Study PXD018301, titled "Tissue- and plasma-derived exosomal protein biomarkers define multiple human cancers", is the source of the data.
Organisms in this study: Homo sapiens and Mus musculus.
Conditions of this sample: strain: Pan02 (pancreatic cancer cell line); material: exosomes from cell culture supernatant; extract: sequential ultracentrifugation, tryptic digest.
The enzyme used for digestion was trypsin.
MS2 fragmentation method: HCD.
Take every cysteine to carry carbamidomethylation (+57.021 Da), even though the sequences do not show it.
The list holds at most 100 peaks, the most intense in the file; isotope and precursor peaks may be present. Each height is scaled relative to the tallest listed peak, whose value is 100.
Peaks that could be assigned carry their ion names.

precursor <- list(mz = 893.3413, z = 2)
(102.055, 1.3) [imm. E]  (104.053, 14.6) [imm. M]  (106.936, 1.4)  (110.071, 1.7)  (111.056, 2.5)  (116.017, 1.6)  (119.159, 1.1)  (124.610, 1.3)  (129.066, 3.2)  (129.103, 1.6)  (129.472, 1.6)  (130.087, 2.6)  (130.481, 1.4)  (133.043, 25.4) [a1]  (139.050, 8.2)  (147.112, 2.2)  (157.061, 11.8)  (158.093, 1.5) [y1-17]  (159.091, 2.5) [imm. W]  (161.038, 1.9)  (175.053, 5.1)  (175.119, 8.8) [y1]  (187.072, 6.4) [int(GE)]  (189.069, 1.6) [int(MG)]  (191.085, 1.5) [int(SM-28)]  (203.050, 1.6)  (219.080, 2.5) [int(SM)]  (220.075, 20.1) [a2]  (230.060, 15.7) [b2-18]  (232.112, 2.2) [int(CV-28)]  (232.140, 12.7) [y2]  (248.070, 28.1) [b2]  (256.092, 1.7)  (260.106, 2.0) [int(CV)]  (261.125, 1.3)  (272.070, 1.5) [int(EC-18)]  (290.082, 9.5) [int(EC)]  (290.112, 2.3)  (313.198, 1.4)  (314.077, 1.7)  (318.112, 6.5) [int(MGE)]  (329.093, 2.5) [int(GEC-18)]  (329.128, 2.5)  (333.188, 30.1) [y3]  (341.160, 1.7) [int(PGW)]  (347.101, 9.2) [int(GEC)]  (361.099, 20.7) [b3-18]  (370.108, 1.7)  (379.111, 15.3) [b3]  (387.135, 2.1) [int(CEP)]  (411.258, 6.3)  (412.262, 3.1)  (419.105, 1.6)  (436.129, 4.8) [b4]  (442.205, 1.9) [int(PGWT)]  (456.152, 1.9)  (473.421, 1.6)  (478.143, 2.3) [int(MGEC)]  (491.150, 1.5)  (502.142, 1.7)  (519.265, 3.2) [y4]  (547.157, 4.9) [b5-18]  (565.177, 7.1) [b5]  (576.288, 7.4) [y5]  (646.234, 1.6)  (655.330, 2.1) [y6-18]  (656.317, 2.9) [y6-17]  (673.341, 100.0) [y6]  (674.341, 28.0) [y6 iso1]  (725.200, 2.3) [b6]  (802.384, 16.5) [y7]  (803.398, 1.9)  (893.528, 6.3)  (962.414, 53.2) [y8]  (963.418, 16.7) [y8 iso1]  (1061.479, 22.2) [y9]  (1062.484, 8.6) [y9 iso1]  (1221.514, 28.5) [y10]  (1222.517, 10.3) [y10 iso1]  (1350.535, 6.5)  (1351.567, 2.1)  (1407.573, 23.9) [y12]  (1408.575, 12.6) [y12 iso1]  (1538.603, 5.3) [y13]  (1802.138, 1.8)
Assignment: CSMGECVCEPGWTGR
Assignment confidence: 0.99
Other candidates: none
Mods: only the fixed ones
Molecular formula: C70H108N22O25S4
Monoisotopic mass: 1784.6739 Da
Matched intensity: 86%
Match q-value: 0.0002
Precursor neutral mass: 1784.668 Da
Order not shown by the fragments: C1-S2